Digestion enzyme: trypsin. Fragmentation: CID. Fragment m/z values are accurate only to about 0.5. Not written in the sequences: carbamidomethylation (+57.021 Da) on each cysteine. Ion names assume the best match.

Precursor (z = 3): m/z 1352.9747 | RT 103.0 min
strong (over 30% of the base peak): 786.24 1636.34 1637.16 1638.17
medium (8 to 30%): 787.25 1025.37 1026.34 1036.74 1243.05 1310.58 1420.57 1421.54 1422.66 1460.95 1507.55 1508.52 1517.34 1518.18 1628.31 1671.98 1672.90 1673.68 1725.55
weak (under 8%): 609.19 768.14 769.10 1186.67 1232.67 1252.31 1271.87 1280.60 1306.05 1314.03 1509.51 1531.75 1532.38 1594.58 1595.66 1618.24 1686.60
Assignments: y(5) 609.19, b(7) 786.24, b(7) isotope 787.25, y(9) 1025.37, y(9) isotope 1026.34, y(19)^2 or b(19)^2 1036.74, y(23)^2 1243.05, b(24)-H2O^2 or b(24)-NH3^2 1310.58, y(13) 1420.57, y(26)-NH3^2 or y(26)-H2O^2 1421.54, y(14) 1507.55, y(30)^2 1636.34, y(31)^2 1671.98, b(15) 1686.60
Sequence: ESQEQLAPLSDDFLLDALSQDFSSPANISSLEFEDAK (confidence 90%)
Calculated monoisotopic mass: 4055.9011 Da
Precursor mass error: +0.3 ppm
Intensity explained: 40%
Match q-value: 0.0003